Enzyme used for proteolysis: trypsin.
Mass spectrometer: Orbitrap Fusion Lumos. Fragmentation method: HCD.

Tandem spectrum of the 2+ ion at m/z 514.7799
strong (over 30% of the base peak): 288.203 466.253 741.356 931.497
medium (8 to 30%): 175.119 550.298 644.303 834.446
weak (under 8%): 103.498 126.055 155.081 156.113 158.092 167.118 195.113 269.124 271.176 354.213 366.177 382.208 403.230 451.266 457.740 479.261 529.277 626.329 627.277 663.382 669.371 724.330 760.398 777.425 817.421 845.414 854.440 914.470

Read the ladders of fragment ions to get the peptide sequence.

Neutral precursor mass: 1027.545 Da, from m/z 514.7799 at charge 2+.

y series, read from the C-terminus, starting from water plus a proton (19.018):
y1 175.119: +156.101 = R
y2 288.203: +113.084 = L/I
y3 403.230: +115.027 = D
y4 550.298: +147.068 = F
y5 663.382: +113.084 = L/I
y6 777.425: +114.043 = N
y7 834.446: +57.021 = G
y8 931.497: +97.051 = P
Between the last y ion and the whole peptide (MH+): 97.06 = P

b series | from N-terminus | start H+ (1.007):
b2 195.113: +194.106 = a mass that would fit P + P
b4 366.177: +171.064 = perhaps G + N (order unknown)
b5 479.261: +113.084 = L/I
b6 626.329: +147.068 = F
b7 741.356: +115.027 = D
b8 854.440: +113.084 = L/I
Step from the final b ion to the whole peptide (MH+ - H2O): 156.10 = R

Matched to PPGNIFDIR, 1027.545 Da calc. The steps do not tell L from I, so the letters chosen there are not shown by the ladders.

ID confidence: confident, 99%
Interpreted peaks:
288.203	y2
741.356	b7
931.497	y8
466.253	y8++
834.446	y7
644.303	internal-PGNIFD
550.298	y4
175.119	y1
269.124	internal-PGN
777.425	y6
663.382	y5
382.208	internal-PGNI
451.266	a5
479.261	b5
457.740	y8-NH3++
155.081	internal-PG
271.176	y2-NH3
403.230	y3
366.177	b4
724.330	b7-NH3
817.421	y7-NH3
529.277	internal-PGNIF
195.113	b2
167.118	a2
158.092	y1-NH3
914.470	y8-NH3
626.329	b6
760.398	y6-NH3
854.440	b8